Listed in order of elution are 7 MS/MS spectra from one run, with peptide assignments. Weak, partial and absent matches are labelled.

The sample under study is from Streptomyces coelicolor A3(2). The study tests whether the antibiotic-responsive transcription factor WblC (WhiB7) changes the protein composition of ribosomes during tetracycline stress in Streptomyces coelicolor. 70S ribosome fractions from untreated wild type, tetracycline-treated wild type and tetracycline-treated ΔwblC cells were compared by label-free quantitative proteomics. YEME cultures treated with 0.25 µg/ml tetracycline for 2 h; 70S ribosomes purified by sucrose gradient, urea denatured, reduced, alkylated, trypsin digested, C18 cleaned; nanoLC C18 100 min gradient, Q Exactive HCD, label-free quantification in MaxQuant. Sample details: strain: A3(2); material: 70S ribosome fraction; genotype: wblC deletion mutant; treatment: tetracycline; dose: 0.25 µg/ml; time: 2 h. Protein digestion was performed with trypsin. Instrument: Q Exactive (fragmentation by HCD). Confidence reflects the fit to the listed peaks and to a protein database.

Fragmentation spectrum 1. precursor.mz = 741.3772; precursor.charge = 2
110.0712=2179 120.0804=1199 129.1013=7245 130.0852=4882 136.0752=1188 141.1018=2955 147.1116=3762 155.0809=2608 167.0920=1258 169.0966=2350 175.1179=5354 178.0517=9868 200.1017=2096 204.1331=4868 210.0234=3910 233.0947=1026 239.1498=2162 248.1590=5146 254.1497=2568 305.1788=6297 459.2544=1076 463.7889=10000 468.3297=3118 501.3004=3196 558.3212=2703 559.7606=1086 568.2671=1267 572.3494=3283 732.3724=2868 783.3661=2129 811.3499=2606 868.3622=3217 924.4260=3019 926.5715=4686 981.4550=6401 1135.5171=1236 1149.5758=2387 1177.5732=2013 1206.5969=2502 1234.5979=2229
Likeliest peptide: EMAH[Carbamidomethyl]RGELPGVTK
Assignment confidence: 20%
Other candidates: [Carbamidomethyl]-EMAHRGELPGVTK [5%]
Fragment assignments for the leading candidate:
mz,ion
110.07,immonium H
129.10,y1-H2O
130.09,y1-NH3
147.11,y1
233.09,a2
248.16,y2
254.15,internal PGV
501.30,y5
559.76,b10-NH3²⁺
568.27,b10²⁺
732.37,parent-H2O²⁺
868.36,b7
981.46,b8
1135.52,b10
1206.60,a11
1234.60,b11

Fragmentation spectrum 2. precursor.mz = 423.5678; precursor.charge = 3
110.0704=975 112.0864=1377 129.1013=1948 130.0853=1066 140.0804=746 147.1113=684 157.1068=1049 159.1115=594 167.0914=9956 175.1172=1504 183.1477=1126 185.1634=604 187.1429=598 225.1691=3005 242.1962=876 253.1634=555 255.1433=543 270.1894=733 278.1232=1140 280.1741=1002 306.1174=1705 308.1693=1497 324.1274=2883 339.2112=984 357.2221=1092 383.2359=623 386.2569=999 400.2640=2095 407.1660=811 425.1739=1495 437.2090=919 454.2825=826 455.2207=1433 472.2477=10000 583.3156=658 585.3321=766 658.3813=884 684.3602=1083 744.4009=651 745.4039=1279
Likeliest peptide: RISDLTEH[Carbamidomethyl]LK
Assignment confidence: 70%
Other candidates: n/a
Fragment assignments:
mz,ion
110.07,immonium H
112.09,immonium R-NH3
129.10,y1-H2O
130.09,y1-NH3
147.11,y1
242.20,a2
253.16,b2-NH3
270.19,b2
339.21,b3-H2O
357.22,b3
407.17,internal TEH[Carbamidomethyl]-H2O
425.17,internal TEH[Carbamidomethyl]
437.21,internal EH[Carbamidomethyl]L
455.22,b4-NH3
472.25,b4
583.32,y4
585.33,b5
684.36,y5

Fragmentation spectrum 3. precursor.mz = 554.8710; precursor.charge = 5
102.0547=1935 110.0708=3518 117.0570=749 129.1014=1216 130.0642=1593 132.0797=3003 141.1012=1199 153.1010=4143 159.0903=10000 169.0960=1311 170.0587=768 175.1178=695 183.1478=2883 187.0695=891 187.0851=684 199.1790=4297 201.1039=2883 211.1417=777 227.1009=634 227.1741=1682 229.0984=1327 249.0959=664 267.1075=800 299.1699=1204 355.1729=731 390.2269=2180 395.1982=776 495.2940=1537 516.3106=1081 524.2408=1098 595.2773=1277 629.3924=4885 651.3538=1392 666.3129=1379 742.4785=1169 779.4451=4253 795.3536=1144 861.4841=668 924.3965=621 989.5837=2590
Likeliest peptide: SAVHEAAEESGEPAWPMPLPEHLRK as its M+2 isotope
Assignment confidence: 90%
Other candidates: n/a
PTMs: none; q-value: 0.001
Fragment assignments:
mz,ion
102.05,immonium E
110.07,immonium H
129.10,y1-H2O
141.10,internal PA-CO
159.09,immonium W
169.10,internal PA
183.15,internal PL-CO
187.07,internal GE
201.10,internal PM-CO
211.14,internal PL
227.10,internal EP
229.10,internal PM
249.10,internal HE-H2O
267.11,internal HE
355.17,internal PAW
390.23,y6²⁺
395.20,b4
495.29,y8²⁺
524.24,b5
595.28,b6
666.31,b7
779.45,y6
795.35,b8
924.40,b9
989.58,y8

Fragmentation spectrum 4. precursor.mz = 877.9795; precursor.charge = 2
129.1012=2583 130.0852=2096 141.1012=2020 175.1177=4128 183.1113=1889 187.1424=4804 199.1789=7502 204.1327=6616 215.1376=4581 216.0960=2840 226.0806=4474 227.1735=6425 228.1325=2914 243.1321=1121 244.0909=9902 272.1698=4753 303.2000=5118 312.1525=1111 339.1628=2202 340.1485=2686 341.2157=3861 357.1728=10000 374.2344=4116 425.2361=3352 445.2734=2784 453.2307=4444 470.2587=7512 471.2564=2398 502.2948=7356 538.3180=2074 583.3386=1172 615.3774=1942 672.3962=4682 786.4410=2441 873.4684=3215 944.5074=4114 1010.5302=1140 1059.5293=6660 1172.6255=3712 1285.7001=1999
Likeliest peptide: no reliable match

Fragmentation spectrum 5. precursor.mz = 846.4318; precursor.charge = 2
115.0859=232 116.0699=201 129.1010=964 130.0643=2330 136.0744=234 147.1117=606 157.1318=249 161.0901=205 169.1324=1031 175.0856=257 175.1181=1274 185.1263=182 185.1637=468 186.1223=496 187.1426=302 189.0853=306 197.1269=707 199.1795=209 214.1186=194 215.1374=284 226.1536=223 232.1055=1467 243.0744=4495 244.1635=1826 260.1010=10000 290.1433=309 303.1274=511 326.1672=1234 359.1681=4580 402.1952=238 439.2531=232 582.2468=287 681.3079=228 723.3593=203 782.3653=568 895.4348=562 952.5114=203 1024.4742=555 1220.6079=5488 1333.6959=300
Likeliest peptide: GW[Oxidation]VIPVEITVYEDR
Assignment confidence: 75%
Other candidates: n/a
Fragment assignments:
mz,ion
136.07,immonium Y
169.13,internal PV-CO
175.12,y1
187.14,internal IT-CO
197.13,internal PV
215.14,internal IT
232.11,a2
260.10,b2
290.14,y2
326.17,internal PVE
359.17,b3
439.25,internal IPVE
582.25,y4
681.31,y5
782.37,y6
895.43,y7
1024.47,y8
1220.61,y10
1333.70,y11

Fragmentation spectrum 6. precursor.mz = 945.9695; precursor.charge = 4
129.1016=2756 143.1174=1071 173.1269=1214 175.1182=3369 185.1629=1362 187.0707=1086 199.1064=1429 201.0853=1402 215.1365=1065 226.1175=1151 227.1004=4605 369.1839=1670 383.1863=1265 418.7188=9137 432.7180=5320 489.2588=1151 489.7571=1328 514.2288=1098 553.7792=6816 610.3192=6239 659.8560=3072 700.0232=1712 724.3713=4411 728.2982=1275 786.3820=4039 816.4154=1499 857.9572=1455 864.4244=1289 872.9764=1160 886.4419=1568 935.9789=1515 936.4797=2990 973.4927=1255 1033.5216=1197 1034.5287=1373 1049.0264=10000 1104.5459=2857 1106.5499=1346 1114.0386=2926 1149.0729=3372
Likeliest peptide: GEDPETVLAEVAATVAEPEVSLPEQSGARDVEKAER as its M+2 isotope
Assignment confidence: 60%
Other candidates: n/a
Fragment assignments:
mz,ion
175.12,y1
187.07,b2
728.30,b7
786.38,y14²⁺
886.44,y16²⁺
935.98,y17²⁺
936.48,y17²⁺ 13C
1049.03,y19²⁺
1104.55,y20-H2O²⁺
1149.07,y21²⁺

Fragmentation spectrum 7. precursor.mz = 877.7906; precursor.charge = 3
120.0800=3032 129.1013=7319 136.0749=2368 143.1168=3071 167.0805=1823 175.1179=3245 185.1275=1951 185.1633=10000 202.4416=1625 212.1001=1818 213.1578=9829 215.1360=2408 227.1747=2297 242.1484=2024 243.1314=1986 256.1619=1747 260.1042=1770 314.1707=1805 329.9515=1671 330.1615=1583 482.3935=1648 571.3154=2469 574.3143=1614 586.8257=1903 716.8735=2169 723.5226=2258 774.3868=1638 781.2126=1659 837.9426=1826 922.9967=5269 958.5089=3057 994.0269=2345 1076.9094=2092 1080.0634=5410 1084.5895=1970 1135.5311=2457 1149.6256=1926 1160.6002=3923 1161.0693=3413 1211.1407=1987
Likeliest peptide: VLVC[Carbamidomethyl]GDAAGLLEPWTREGISFALR as its M+1 isotope
Assignment confidence: 90%
Other candidates: n/a
PTMs: carbamidomethylation on C4; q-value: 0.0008
Fragment assignments:
mz,ion
120.08,immonium F
175.12,y1
185.13,internal AL
185.16,a2
213.16,b2
215.14,internal LE-CO
227.17,internal LL
242.15,internal AGL
243.13,internal LE
260.10,internal VC[Carbamidomethyl]
716.87,y12²⁺
837.94,y14²⁺
923.00,y16²⁺
958.51,y17²⁺
994.03,y18²⁺
1080.06,y20²⁺
1149.63,y10